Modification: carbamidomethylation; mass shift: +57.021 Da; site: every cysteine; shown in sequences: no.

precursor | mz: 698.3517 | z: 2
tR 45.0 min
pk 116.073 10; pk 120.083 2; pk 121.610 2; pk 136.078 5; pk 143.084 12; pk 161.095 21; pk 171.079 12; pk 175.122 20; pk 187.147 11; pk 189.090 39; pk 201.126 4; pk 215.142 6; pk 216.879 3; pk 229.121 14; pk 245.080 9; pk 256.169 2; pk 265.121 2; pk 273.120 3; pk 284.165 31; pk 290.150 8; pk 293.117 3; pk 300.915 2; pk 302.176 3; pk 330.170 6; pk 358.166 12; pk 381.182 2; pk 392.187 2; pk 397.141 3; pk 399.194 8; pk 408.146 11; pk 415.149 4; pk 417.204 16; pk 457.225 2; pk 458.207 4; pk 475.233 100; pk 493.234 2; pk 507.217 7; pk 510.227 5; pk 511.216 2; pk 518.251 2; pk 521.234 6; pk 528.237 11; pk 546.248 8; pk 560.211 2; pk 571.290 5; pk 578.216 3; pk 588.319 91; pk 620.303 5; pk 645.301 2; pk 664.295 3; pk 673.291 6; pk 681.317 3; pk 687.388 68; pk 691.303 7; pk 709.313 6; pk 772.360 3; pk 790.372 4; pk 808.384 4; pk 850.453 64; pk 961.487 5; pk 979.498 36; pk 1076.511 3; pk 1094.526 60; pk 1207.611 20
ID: STLDEYVIGQDR (almost certain, 99%)
Monoisotopic mass: 1394.6678 Da | Error: +15.1 ppm | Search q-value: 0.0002 | Organism: Brochothrix thermosphacta | Observed mass: 1394.689 Da | Stretches of unproven order: S1-T2, G9-Q10
Peak labels:
175.12 → y1
290.15 → y2
475.23 → y4
588.32 → y5
687.39 → y6
850.45 → y7
979.50 → y8
1094.53 → y9
1207.61 → y10
189.09 → b2
302.18 → b3
417.20 → b4
546.25 → b5
709.31 → b6
808.38 → b7
273.12 → y2-17
457.23 → y4-18
458.21 → y4-17
571.29 → y5-17
961.49 → y8-18
1076.51 → y9-18
171.08 → b2-18
284.17 → b3-18
399.19 → b4-18
528.24 → b5-18
691.30 → b6-18
790.37 → b7-18
161.10 → a2
518.25 → a5
681.32 → a6
187.15 → internal TL-28
201.13 → internal LD-28
215.14 → internal TL
229.12 → internal LD
245.08 → internal DE
265.12 → internal EY-28
293.12 → internal EY
330.17 → internal TLD
358.17 → internal LDE
392.19 → internal EYV
408.15 → internal DEY
507.22 → internal DEYV
521.23 → internal LDEY
136.08 → immonium Y

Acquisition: Recorded for this sample: material: bacterial cells; medium: meat simulation medium; time: exponential growth phase. Proteolysis: trypsin. Run on Q Exactive HF-X, fragmented with HCD.